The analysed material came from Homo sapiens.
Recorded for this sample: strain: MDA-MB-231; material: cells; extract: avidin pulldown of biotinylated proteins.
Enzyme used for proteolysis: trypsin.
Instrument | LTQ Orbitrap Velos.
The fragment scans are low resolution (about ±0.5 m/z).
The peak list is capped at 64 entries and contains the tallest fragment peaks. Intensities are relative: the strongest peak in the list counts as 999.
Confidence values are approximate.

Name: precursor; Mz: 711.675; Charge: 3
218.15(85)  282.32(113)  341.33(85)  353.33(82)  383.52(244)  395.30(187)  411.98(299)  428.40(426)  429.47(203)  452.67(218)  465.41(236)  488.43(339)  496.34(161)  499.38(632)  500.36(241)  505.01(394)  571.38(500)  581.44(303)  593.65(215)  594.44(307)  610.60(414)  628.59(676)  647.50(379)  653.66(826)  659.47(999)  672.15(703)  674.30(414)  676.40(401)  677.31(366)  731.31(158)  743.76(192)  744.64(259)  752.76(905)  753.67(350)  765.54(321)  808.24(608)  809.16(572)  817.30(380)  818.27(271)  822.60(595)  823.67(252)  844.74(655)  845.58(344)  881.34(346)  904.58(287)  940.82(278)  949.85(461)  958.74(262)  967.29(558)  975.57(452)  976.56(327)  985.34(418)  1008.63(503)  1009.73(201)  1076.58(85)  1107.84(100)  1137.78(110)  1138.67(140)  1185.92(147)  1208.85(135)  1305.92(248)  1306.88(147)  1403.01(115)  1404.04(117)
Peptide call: (+42.01)-ASGDKETPPAEGEGHEAPIAK
Confidence: highly likely, 85%
PTMs: acetylation on the N-terminus | Formula: C90H141N25O35 | Matched intensity: 45% | Bonds covered: 16 of 20 | Measured neutral mass: 2132.003 Da
Interpreted peaks:
218.15(85)(y2)  282.32(113)(?)  341.33(85)(?)  353.33(82)(?)  383.52(244)(y7++)  395.30(187)(?)  411.98(299)(y8++)  428.40(426)(y4)  429.47(203)(?)  452.67(218)(?)  465.41(236)(?)  488.43(339)(?)  496.34(161)(?)  499.38(632)(y5)  500.36(241)(y5 isotope)  505.01(394)(y10++)  571.38(500)(?)  581.44(303)(?)  593.65(215)(?)  594.44(307)(?)  610.60(414)(?)  628.59(676)(y6)  647.50(379)(?)  653.66(826)(y13++)  659.47(999)(?)  672.15(703)(?)  674.30(414)(y20+++)  676.40(401)(?)  677.31(366)(?)  731.31(158)(b7)  743.76(192)(?)  744.64(259)(b15-H2O++)  752.76(905)(y15++)  753.67(350)(?)  765.54(321)(y7)  808.24(608)(?)  809.16(572)(?)  817.30(380)(y16++)  818.27(271)(?)  822.60(595)(y8)  823.67(252)(y8 isotope)  844.74(655)(?)  845.58(344)(?)  881.34(346)(y17++)  904.58(287)(?)  940.82(278)(?)  949.85(461)(?)  958.74(262)(b19++)  967.29(558)(y19++)  975.57(452)(?)  976.56(327)(?)  985.34(418)(?)  1008.63(503)(y10)  1009.73(201)(y10 isotope)  1076.58(85)(?)  1107.84(100)(?)  1137.78(110)(y11)  1138.67(140)(?)  1185.92(147)(?)  1208.85(135)(y12)  1305.92(248)(y13)  1306.88(147)(y13 isotope)  1403.01(115)(y14)  1404.04(117)(y14 isotope)